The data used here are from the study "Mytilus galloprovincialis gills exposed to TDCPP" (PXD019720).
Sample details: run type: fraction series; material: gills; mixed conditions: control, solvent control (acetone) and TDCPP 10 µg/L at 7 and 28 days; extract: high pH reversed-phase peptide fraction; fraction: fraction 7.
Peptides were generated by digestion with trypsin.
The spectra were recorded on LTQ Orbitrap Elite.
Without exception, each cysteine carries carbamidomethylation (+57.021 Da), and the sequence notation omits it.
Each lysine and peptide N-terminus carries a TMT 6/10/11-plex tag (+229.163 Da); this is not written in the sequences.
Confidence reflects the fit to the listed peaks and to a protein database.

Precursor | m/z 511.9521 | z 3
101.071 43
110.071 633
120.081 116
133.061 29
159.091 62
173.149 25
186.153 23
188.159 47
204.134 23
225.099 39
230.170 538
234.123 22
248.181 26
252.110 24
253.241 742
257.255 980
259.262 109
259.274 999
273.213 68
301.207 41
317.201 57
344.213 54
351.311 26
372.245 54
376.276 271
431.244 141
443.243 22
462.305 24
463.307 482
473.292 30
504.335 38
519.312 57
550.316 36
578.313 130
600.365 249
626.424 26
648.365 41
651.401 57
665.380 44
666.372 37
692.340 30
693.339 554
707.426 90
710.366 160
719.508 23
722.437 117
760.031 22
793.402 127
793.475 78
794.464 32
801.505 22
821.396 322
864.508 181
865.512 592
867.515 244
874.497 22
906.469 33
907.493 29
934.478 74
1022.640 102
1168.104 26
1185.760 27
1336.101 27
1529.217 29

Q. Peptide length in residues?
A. The peptide has 9 residues.

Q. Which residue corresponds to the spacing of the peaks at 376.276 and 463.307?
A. Gap of 87.031 observed, consistent with residue mass 87.032 for serine (S).

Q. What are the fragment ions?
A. 101.071: imm(Q); 110.071: imm(H); 120.081: imm(F); 230.170: intact tag; 344.213: b(1)+; 376.276: y(1)+; 431.244: b(2)+; 463.307: y(2)+; 550.316: a(3)+; 578.313: b(3)+; 600.365: y(3)+; 693.339: b(4)+; 793.402: a(5)+; 821.396: b(5)+; 934.478: b(6)+

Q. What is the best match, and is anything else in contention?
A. NSFDQLHSK (almost certain)

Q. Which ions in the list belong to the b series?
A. b1, b2, b3, b4, b5 and b6.

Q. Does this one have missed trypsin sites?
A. None.

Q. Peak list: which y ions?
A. y1, y2 and y3.